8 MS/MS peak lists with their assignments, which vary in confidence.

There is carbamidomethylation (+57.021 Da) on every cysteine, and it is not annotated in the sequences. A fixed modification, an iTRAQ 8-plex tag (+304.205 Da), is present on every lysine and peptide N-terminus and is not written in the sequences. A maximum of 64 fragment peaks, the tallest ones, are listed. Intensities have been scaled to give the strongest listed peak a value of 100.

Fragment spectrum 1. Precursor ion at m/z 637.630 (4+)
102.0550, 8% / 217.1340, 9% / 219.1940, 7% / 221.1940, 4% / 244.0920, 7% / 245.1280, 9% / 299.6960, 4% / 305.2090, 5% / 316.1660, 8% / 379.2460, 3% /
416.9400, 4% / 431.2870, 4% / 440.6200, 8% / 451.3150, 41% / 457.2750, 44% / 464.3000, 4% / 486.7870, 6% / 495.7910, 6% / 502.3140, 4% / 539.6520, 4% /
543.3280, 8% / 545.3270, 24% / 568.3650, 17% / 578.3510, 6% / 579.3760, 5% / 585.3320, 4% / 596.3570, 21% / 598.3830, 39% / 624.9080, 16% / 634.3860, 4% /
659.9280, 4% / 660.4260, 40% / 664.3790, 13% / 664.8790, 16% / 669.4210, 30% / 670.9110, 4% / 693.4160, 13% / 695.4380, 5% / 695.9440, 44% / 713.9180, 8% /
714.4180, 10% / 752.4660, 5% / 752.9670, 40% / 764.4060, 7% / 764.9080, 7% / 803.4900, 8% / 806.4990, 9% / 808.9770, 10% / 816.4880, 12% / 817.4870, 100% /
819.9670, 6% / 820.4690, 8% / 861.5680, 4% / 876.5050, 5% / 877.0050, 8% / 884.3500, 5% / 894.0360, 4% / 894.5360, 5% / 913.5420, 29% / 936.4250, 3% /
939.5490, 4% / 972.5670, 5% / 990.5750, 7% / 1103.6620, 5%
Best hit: KVLADLAANEPFAFK isolated at M+1
Confidence: very strong
Precursor neutral mass: 2546.491 Da (M+1 peak)
Stretches of unproven order: K1-D5
Annotation: {"451.3150": "y1", "598.3830": "y2", "299.6960": "y2(2+)", "669.4210": "y3", "816.4880": "y4", "913.5420": "y5", "457.2750": "y5(2+)", "568.3650": "b5(2+)", "624.9080": "b6(2+)", "660.4260": "b7(2+)", "695.9440": "b8(2+)", "752.9670": "b9(2+)", "817.4870": "b10(2+)", "939.5490": "b12(2+)", "808.9770": "b10-NH3(2+)", "217.1340": "internal PF-CO", "244.0920": "internal NE", "245.1280": "internal PF", "316.1660": "internal PFA", "102.0550": "E immonium", "305.2090": "tag ion"}

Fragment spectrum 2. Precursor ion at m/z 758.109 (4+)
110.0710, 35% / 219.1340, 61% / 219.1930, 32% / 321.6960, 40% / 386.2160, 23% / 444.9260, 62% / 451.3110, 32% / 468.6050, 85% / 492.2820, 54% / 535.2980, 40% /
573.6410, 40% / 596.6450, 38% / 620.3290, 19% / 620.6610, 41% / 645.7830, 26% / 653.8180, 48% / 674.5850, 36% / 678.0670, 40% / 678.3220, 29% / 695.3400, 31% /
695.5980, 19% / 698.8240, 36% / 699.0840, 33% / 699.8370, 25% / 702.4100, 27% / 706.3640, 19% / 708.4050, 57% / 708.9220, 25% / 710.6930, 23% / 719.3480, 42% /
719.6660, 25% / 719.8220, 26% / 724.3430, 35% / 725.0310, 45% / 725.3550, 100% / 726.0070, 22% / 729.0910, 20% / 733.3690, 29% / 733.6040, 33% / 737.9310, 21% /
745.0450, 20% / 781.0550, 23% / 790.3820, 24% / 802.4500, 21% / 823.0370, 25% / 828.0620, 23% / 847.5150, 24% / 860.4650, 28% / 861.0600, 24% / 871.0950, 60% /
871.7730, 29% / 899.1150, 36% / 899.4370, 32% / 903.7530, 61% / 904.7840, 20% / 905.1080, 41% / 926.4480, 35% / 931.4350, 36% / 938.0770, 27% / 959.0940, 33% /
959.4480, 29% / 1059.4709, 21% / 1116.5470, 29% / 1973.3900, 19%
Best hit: unassigned
Precursor neutral mass: 3028.407 Da

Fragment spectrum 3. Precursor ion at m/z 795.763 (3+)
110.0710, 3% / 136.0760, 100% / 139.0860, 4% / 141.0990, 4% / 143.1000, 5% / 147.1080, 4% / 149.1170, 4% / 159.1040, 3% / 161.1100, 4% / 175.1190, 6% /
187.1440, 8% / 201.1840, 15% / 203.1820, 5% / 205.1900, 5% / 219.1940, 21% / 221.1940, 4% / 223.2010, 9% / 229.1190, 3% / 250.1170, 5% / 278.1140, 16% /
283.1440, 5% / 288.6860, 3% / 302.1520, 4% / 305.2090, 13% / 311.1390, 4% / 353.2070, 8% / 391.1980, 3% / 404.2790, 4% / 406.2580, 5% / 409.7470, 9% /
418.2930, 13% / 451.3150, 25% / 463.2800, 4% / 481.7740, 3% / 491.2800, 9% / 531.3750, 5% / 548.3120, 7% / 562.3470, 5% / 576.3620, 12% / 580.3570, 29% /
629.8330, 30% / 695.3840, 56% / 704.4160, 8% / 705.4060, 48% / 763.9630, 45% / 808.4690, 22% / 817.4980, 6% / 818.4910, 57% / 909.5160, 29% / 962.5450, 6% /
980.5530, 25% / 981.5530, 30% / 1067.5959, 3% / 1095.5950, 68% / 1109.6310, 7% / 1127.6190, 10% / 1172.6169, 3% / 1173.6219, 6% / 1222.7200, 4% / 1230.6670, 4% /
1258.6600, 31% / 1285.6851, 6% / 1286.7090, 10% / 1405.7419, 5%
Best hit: TGIQ[Deamidated]IYNYFATLDEK
Confidence: very strong
Precursor neutral mass: 2384.267 Da
Stretches of unproven order: none
Annotation: {"451.3150": "y1", "580.3570": "y2", "695.3840": "y3", "808.4690": "y4", "909.5160": "y5", "980.5530": "y6", "1127.6190": "y7", "406.2580": "b1", "463.2800": "b2", "576.3620": "b3", "705.4060": "b4", "818.4910": "b5", "981.5530": "b6", "1095.5950": "b7", "1258.6600": "b8", "562.3470": "y2-H2O", "962.5450": "y6-H2O", "481.7740": "y6-H2O(2+)", "1067.5959": "a7", "1230.6670": "a8", "229.1190": "internal LD", "250.1170": "internal YN-CO", "278.1140": "internal YN", "283.1440": "internal YF-CO", "311.1390": "internal YF", "391.1980": "internal IYN", "136.0760": "Y immonium", "305.2090": "tag ion"}

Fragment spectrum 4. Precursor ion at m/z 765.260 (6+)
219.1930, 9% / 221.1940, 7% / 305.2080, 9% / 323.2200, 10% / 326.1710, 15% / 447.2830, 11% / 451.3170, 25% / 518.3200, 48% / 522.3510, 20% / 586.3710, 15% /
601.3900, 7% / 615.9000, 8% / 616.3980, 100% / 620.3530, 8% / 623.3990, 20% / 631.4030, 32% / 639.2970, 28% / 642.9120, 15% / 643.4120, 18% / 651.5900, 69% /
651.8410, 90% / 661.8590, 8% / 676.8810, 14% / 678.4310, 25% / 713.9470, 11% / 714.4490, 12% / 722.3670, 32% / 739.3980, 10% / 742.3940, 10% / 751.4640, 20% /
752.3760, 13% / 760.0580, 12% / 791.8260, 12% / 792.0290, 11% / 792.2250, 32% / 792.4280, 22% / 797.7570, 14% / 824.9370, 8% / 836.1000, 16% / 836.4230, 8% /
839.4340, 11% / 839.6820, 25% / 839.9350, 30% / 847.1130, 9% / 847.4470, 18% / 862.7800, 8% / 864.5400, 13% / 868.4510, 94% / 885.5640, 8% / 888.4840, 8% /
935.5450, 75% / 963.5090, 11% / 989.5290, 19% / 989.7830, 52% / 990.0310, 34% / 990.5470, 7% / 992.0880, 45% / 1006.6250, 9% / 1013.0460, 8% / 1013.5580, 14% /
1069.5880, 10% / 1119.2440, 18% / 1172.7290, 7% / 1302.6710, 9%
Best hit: AAALPAKPPTLDDIPDLIEQM[Oxidation]LTSHGEQSAAATKR isolated at M+1
Confidence: moderate
Runners-up: AAALPAKPPTLDDIPDLIEQ[Deamidated]M[Oxidation]LTSHGEQSAAATKR [very weak]
The extra dalton could be deamidation or an isotope peak.
Precursor neutral mass: 4585.516 Da (M+1 peak)
Annotation, assuming the first: {"661.8590": "y10(2+)", "722.3670": "y17(3+)", "760.0580": "y18(3+)", "797.7570": "y19(3+)", "836.1000": "y20(3+)", "868.4510": "y21(3+)", "447.2830": "b2", "518.3200": "b3", "631.4030": "b4", "616.3980": "b7(2+)", "935.5450": "b13(2+)", "992.0880": "b14(2+)", "326.1710": "internal DIP", "601.3900": "internal PAK", "639.2970": "internal PPTLDD"}

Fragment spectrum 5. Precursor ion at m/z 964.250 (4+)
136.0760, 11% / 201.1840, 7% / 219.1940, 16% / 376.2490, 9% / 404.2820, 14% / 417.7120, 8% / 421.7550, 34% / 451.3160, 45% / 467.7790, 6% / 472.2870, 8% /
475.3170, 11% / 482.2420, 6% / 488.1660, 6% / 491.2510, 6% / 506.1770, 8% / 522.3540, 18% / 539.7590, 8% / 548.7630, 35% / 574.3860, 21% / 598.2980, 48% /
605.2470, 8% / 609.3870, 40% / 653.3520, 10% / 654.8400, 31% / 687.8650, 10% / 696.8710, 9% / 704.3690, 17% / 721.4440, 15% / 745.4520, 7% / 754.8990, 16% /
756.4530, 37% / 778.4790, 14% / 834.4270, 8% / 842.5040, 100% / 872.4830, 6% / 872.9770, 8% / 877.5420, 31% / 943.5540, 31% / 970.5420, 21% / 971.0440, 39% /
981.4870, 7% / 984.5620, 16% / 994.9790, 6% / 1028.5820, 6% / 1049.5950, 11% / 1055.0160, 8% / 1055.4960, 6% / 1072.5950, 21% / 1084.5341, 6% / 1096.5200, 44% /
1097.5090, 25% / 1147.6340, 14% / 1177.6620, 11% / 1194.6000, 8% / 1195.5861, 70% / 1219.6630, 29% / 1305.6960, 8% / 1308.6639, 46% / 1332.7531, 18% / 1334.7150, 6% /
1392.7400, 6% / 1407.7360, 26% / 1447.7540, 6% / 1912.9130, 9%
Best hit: ANQDTFDVIVTDSSDPVGPASVLFETPFFK isolated at M+2
Confidence: very strong
Precursor neutral mass: 3852.971 Da (M+2 peak)
Stretches of unproven order: N2-T5, T11-D15, P16-V17, G18-V22
Annotation: {"451.3160": "y1", "745.4520": "y3", "842.5040": "y4", "421.7550": "y4(2+)", "943.5540": "y5", "1072.5950": "y6", "1219.6630": "y7", "1332.7531": "y8", "872.4830": "y13(2+)", "970.5420": "y15(2+)", "376.2490": "b1", "834.4270": "b5", "981.4870": "b6", "1096.5200": "b7", "1195.5861": "b8", "1308.6639": "b9", "1407.7360": "b10", "1912.9130": "b15", "491.2510": "internal LFET", "872.9770": "y13(2+) 13C", "971.0440": "y15(2+) 13C"}

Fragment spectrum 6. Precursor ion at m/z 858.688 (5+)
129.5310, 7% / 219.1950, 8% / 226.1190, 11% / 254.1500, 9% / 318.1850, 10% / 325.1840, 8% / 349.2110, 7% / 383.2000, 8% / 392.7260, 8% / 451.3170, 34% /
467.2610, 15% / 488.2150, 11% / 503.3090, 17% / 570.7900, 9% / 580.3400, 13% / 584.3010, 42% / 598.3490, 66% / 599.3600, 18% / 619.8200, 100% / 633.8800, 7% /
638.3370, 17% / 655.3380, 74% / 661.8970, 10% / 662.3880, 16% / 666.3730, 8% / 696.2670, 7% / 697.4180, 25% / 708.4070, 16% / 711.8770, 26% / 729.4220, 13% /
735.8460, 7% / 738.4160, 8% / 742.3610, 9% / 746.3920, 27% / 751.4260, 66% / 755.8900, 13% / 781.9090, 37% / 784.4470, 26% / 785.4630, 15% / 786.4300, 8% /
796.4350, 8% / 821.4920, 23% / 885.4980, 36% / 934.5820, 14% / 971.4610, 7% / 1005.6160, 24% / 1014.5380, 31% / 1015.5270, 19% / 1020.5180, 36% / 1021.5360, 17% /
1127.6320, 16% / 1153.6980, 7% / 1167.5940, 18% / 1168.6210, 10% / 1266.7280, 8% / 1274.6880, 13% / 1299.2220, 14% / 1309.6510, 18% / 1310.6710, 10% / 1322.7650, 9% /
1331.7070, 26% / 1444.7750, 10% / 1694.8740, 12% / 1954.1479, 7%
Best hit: FADIPN[Deamidated]GFAALSAIPQAGLIQIIAFIGFLETSVM[Oxidation]K
Confidence: strong
Precursor neutral mass: 4288.404 Da
Stretches of unproven order: F1-D3, P5-G7, L11-A24
Annotation: {"451.3170": "y1", "598.3490": "y2", "697.4180": "y3", "349.2110": "y3(2+)", "784.4470": "y4", "392.7260": "y4(2+)", "885.4980": "y5", "1014.5380": "y6", "1127.6320": "y7", "1274.6880": "y8", "1331.7070": "y9", "1444.7750": "y10", "796.4350": "y11(2+)", "638.3370": "b3", "751.4260": "b4", "1020.5180": "b7", "1167.5940": "b8", "1309.6510": "b10", "580.3400": "y2-H2O", "821.4920": "y5-CH4SO", "467.2610": "internal PQAGL"}

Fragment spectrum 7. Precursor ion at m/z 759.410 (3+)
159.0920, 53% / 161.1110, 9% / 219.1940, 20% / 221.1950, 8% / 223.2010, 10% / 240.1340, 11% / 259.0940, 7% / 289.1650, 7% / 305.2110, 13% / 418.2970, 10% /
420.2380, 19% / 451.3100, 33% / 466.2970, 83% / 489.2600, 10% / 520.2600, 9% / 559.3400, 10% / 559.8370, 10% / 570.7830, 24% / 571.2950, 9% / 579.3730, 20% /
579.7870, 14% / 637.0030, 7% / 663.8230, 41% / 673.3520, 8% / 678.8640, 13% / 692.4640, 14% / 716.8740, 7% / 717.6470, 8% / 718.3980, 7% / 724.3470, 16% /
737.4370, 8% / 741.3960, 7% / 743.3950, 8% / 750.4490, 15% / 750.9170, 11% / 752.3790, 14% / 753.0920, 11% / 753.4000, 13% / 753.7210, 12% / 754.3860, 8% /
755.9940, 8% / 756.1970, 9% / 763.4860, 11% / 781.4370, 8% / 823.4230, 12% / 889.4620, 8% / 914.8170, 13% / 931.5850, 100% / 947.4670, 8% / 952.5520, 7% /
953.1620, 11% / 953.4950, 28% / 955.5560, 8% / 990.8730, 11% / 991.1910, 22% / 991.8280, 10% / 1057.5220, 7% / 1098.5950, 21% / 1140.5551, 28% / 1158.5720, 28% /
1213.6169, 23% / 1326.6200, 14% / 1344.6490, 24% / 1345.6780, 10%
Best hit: QTAM[Oxidation]FSATWPAAIQK isolated at M+1
Confidence: very strong
Precursor neutral mass: 2275.208 Da (M+1 peak)
Stretches of unproven order: Q1-M4, F5-A7, P10-A11
Annotation: {"451.3100": "y1", "579.3730": "y2", "692.4640": "y3", "763.4860": "y4", "931.5850": "y6", "466.2970": "y6(2+)", "559.3400": "y7(2+)", "752.3790": "b4", "1057.5220": "b7", "1158.5720": "b8", "1344.6490": "b9", "1140.5551": "b8-H2O", "1326.6200": "b9-H2O", "753.0920": "prec-H2O(3+)", "753.4000": "prec-NH3(3+)", "240.1340": "internal PAA", "159.0920": "W immonium", "305.2110": "tag ion", "559.8370": "y7(2+) 13C"}

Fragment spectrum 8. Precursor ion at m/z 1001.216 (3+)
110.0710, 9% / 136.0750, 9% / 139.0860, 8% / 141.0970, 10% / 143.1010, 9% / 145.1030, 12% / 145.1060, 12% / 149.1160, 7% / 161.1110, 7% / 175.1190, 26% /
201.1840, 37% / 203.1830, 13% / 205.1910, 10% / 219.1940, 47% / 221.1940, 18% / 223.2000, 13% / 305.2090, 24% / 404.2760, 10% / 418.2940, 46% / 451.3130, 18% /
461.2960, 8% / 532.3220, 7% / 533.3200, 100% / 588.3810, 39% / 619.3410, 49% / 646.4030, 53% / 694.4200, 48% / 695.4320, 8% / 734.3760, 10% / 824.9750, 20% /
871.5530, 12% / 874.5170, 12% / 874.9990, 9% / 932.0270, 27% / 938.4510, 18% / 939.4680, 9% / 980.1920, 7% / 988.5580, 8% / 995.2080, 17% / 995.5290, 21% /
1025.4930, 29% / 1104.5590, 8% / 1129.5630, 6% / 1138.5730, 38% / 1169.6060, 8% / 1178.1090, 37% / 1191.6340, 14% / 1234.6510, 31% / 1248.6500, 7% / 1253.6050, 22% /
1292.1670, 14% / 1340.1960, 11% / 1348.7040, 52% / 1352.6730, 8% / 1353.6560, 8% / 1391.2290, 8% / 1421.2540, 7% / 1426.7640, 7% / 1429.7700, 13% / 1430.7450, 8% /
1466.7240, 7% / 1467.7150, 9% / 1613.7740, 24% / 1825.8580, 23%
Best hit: LDLPKPDFNVDLSGFDLTTER isolated at M+1
Confidence: very strong
Precursor neutral mass: 3000.626 Da (M+1 peak)
Stretches of unproven order: P6-D7, G14-F15, L17-E20
Annotation: {"175.1190": "y1", "619.3410": "y5", "734.3760": "y6", "938.4510": "y8", "1025.4930": "y9", "1138.5730": "y10", "1253.6050": "y11", "1352.6730": "y12", "1466.7240": "y13", "1613.7740": "y14", "1825.8580": "y16", "1129.5630": "y17(2+)", "1178.1090": "y18(2+)", "1234.6510": "y19(2+)", "1292.1670": "y20(2+)", "418.2940": "b1", "533.3200": "b2", "646.4030": "b3", "588.3810": "b5(2+)", "694.4200": "b7(2+)", "824.9750": "b9(2+)", "874.5170": "b10(2+)", "932.0270": "b11(2+)", "988.5580": "b12(2+)", "1191.6340": "b16(2+)", "1169.6060": "y18-NH3(2+)", "995.2080": "prec-NH3(3+)", "1467.7150": "y13 13C"}

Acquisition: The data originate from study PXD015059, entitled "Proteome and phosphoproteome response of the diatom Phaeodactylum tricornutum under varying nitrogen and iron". Source species: Phaeodactylum tricornutum. Digestion enzyme: trypsin. The peptides were measured on LTQ Orbitrap Velos.